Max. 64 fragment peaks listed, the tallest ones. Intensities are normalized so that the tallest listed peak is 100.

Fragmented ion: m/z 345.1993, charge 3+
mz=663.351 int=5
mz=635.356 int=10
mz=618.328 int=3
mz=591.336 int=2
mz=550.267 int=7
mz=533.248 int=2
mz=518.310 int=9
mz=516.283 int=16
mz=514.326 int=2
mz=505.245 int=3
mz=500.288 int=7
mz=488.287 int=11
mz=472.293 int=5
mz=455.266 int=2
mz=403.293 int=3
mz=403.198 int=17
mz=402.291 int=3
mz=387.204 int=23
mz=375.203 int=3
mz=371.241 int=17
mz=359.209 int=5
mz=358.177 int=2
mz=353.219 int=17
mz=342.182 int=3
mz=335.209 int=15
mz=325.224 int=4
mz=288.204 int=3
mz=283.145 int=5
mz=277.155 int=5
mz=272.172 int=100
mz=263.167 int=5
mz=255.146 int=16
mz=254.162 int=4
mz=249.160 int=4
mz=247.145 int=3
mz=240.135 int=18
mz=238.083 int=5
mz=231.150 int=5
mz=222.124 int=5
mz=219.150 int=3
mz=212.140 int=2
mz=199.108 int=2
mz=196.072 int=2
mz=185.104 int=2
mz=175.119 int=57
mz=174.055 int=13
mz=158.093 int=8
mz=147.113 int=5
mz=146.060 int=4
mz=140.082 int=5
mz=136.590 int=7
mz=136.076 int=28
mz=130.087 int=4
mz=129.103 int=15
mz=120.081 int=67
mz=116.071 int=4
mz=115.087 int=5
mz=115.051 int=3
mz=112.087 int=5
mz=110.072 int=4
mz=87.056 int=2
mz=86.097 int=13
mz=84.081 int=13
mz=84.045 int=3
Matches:
1) [Glu->pyro-Glu]-EKIYFVPR, probability 99%
Mods: cyclisation to pyroglutamate on the N-terminus; Molecular formula: C51H76N12O11; Theoretical neutral mass: 1032.5757 Da; Precursor mass error: +0.4 ppm; Intensity explained: 72%; Cleavages seen: 6 of 7; Residues the ladder does not order: E1-K2
Explained peaks:
175.12	y1
272.17	y2
136.59	y2^2+
371.24	y3
518.31	y4
240.14	b2
353.22	b3
516.28	b4
663.35	b5
158.09	y1-17
254.16	y2-18
255.15	y2-17
222.12	b2-18
335.21	b3-18
84.05	a1
212.14	a2
325.22	a3
488.29	a4
635.36	a5
219.15	internal-FV-28
247.15	internal-FV
249.16	internal-IY-28
277.16	internal-IY
84.08	immonium K-17
86.10	immonium L/I
112.09	immonium R-17
120.08	immonium F
136.08	immonium Y

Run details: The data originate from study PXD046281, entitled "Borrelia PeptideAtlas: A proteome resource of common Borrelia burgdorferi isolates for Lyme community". Biological source: Borreliella burgdorferi. Sample conditions: run type: fraction series; strain: B31-5A4; extract: total proteome, high pH reversed-phase fractionation; fraction: fraction 9.